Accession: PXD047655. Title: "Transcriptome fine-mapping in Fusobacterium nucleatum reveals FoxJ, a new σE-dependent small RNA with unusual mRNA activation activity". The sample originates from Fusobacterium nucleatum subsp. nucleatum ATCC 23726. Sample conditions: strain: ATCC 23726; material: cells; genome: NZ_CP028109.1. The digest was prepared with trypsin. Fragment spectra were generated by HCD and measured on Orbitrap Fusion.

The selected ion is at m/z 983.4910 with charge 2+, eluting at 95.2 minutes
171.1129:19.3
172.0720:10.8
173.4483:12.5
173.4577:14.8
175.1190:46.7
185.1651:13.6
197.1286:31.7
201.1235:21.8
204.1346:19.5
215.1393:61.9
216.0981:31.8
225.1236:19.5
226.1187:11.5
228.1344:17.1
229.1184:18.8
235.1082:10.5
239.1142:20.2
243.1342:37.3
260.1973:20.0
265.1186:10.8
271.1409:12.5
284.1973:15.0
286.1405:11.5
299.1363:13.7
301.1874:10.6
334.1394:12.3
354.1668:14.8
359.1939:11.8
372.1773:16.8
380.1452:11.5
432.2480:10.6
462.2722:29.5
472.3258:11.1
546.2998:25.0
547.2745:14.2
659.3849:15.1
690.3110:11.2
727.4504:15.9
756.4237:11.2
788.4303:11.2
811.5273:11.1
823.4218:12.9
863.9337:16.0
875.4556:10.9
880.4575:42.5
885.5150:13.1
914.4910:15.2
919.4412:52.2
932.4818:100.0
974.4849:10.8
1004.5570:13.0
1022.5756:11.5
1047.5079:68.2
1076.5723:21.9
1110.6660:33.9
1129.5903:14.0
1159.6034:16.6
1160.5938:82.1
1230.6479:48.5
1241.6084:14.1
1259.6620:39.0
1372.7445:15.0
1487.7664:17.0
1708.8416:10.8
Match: TNTYDLVLNGSEIGGGSIR (confidence 90%)
Calculated mass: 1964.9803 Da | Mass error: -6.6 ppm | Bonds covered: 8 of 18 | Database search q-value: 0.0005 | Protein match: Aspartate--tRNA ligase (aspS, Q8RGJ4) | Residues: 476-494 | Measured neutral mass: 1964.967 Da
Peak labels: 172.0720: int GGG, 175.1190: y(1), 216.0981: b(2), 228.1344: int IGG, 299.1363: b(3)-H2O, 380.1452: int TYD, 546.2998: y(6), 659.3849: y(7), 690.3110: b(6)-H2O, 788.4303: y(8), 875.4556: y(9), 932.4818: y(10), 974.4849: prec-H2O^2, 1159.6034: y(12)